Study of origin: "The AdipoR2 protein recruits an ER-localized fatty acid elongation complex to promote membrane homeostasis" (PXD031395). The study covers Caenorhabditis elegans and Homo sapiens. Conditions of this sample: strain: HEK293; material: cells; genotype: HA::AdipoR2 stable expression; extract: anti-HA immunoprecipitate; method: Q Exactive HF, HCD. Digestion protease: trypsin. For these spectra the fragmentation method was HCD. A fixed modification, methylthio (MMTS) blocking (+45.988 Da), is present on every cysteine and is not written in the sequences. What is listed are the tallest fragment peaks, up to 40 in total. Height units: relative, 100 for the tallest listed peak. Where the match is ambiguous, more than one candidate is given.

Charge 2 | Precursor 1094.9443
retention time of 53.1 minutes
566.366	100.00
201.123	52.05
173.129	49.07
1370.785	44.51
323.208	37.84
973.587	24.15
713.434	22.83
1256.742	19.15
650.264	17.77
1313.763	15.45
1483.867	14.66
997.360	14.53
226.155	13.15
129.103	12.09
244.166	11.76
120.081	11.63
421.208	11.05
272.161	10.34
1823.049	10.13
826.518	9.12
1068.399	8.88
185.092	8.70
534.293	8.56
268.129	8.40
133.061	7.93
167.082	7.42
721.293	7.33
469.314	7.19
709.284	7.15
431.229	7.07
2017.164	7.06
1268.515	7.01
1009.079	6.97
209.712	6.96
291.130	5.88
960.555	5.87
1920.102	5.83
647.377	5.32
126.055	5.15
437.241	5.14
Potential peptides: no confident match